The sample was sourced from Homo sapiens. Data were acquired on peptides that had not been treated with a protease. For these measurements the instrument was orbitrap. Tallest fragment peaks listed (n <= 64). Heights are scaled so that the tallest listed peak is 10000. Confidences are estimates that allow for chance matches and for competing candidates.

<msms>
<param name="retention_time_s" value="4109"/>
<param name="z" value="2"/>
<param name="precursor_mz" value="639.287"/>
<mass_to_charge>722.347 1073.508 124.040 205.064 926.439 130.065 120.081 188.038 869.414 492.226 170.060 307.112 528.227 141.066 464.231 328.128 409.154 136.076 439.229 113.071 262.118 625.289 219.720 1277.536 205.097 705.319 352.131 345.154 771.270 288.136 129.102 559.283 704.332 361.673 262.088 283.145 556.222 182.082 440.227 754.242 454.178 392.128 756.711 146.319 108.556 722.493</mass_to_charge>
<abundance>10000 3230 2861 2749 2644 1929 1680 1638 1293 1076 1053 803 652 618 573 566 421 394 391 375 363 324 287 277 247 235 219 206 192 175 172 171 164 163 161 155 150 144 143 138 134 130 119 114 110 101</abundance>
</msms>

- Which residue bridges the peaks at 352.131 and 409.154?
  Gap: 57.023 | Match: glycine (G) | Residue mass: 57.021

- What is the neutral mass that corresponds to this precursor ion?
  (m/z − 1.00728) × 2 = 1276.559 Da.

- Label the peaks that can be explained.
  immonium F 120.08, immonium Y 136.08, b(2)-CH4SO 141.07, y(1) 182.08, b(2) 205.06, int FG 205.10, b(3)-CH4SO 288.14, b(4)-CH4SO 345.15, b(3) 352.13, y(6)^2+ 361.67, b(4) 409.15, y(3) 439.23, int PGER 440.23, b(5)-CH4SO 492.23, a(5) 528.23, b(5) 556.22, y(5) 625.29, y(6)-H2O 704.33, y(6)-NH3 705.32, y(6) 722.35, y(7) 869.41, y(8) 926.44, y(9) 1073.51

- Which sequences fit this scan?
  GM(+15.99)FGFPGERTY (prob. 0.99)

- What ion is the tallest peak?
  It is y(6) at m/z 722.347: the last 6 residues (PGERTY), charge 1+.

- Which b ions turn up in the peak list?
  b2, b3, b4 and b5.

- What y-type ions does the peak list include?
  y1, y3, y5, y6, y7, y8 and y9.

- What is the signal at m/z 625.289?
  At m/z 625.289: y(5), corresponding to the last 5 residues (GERTY), charge 1+.